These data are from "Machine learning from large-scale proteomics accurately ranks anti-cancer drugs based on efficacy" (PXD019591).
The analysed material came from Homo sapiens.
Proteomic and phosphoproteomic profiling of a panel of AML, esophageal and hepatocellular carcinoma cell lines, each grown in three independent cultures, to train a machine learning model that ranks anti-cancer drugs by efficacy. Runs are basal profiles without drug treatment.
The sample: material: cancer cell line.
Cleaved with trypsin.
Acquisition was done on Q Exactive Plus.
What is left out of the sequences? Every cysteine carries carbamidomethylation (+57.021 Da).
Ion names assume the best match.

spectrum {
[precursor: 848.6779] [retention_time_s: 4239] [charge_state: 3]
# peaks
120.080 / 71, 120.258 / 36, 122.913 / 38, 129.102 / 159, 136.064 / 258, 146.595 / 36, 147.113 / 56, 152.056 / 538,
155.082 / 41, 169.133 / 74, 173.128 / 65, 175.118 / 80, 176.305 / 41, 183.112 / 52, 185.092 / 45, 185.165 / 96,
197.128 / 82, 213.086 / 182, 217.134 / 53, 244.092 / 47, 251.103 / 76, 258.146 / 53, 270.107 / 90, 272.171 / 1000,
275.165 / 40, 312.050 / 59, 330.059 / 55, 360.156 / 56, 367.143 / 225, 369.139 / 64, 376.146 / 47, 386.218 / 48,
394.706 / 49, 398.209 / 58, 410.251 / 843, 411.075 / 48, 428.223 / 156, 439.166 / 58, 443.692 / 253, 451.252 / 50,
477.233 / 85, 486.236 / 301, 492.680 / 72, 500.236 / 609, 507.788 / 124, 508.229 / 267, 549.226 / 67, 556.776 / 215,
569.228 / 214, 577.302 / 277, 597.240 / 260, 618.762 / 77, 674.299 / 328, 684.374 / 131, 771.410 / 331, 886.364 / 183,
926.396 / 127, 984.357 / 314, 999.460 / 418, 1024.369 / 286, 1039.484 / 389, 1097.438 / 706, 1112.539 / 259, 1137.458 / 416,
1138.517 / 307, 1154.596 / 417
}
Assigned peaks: -
Suggested sequence: unassigned
Observed mass: 2543.012 Da